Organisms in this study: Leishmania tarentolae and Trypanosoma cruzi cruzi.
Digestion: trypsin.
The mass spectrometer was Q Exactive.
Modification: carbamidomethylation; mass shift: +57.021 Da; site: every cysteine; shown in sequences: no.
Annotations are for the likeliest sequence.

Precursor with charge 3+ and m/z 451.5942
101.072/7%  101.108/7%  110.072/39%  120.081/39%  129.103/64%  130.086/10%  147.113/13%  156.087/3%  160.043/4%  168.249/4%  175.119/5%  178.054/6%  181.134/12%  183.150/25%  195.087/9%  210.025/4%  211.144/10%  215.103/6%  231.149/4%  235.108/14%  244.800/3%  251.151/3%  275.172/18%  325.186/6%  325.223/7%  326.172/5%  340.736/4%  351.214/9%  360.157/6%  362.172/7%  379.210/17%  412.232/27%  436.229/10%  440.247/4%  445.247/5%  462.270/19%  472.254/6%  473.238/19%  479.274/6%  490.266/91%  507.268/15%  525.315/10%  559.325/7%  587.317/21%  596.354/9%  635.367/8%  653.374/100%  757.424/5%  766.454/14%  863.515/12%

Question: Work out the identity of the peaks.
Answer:
| m/z | ion |
|---|---|
| 147.11 | y1 +K |
| 275.17 | y3 +GA |
| 412.23 | y4 +H |
| 525.32 | y5 +L |
| 596.35 | y6 +A |
| 653.37 | y7 +G |
| 766.45 | y8 +I |
| 863.52 | y9 +P |
| 490.27 | b4 |
| 587.32 | b5 +P |
| 757.42 | b7 +IG |
| 379.21 | b7²⁺ |
| 129.10 | y1-H2O |
| 130.09 | y1-NH3 |
| 211.14 | b2-NH3 |
| 325.19 | b3-H2O |
| 326.17 | b3-NH3 |
| 472.25 | b4-H2O |
| 473.24 | b4-NH3 |
| 462.27 | b9-H2O²⁺ |
| 101.11 | a1 |
| 559.33 | a5 |
| 195.09 | int. HG |
| 215.10 | int. VD |
| 251.15 | int. LH |
| 360.16 | int. DFP |
| 362.17 | int. VDF |
| 110.07 | H immonium |
| 120.08 | F immonium |

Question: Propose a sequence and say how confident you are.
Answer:
* KVDFPIGALHGAK | confident

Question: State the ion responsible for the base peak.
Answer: The ion observed at m/z 653.374 is y7. It represents the last 7 residues (GALHGAK), charge 1+.

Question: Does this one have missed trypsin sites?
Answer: 1, namely after K1.

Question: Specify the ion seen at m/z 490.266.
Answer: m/z 490.266 is identified as b4, representing the first 4 residues (KVDF), charge 1+.

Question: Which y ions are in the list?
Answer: y1, y3, y4, y5, y6, y7, y8 and y9.